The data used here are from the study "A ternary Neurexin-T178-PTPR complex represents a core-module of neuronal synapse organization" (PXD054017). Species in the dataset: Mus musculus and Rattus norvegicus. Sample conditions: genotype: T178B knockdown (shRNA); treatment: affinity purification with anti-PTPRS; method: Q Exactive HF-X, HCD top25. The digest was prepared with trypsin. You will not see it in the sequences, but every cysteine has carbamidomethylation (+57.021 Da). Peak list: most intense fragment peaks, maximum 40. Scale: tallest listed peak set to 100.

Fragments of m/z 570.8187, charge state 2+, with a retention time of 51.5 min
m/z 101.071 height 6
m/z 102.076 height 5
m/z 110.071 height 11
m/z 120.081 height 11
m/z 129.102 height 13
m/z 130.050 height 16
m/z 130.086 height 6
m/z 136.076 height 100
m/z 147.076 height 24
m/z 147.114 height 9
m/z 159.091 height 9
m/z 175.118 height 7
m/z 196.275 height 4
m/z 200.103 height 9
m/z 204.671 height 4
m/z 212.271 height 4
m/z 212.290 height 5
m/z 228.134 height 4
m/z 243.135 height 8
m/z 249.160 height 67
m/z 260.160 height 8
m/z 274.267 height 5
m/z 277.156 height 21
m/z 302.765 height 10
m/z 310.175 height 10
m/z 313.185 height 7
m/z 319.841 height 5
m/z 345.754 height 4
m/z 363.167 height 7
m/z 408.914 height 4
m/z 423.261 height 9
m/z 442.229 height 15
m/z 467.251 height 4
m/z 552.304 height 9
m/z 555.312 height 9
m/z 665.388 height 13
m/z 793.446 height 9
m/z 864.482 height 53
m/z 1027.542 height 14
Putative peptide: LYAQLEIYK (99%)
Mods: none | Calculated mass: 1139.6227 Da | Backbone bonds with an ion: 8 of 8 | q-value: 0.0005 | Precursor neutral mass: 1139.623 Da | Order taken from the database: none
Ions assigned: 147.114 y1, 310.175 y2, 423.261 y3, 552.304 y4, 665.388 y5, 793.446 y6, 864.482 y7, 1027.542 y8, 277.156 b2, 129.102 y1-18, 130.086 y1-17, 249.160 a2, 200.103 int(AQ), 243.135 int(LE), 313.185 int(AQL), 363.167 int(YAQ), 442.229 int(AQLE), 101.071 imm Q, 136.076 imm Y